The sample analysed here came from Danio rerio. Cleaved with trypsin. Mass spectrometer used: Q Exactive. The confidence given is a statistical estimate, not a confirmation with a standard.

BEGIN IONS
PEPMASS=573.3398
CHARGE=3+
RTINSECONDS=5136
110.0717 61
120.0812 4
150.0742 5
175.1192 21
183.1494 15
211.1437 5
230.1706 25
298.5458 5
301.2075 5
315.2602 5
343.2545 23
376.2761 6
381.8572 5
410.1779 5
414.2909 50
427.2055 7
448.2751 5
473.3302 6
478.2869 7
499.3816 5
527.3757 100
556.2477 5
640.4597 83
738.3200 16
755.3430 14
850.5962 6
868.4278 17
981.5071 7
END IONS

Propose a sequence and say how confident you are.
[+229.1629]-IALLPLLQAEHDR (high)

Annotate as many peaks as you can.
175.1192 y1; 427.2055 y3; 556.2477 y4; 755.3430 y6; 868.4278 y7; 981.5071 y8; 343.2545 b1; 414.2909 b2; 527.3757 b3; 640.4597 b4; 850.5962 b6; 410.1779 y3-NH3; 738.3200 y6-NH3; 315.2602 a1; 499.3816 a3; 183.1494 internal LP-CO; 211.1437 internal LP; 110.0717 imm. H; 230.1706 whole tag

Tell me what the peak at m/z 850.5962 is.
m/z 850.5962, ion b6, the first 6 residues (IALLPL), charge 1+.

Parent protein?
NADH dehydrogenase [ubiquinone] 1 alpha subcomplex subunit 13 (ndufa13, Q6PC49), residues 69 to 81.

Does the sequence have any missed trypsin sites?
It has none.

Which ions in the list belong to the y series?
y1, y3, y4, y6, y7 and y8.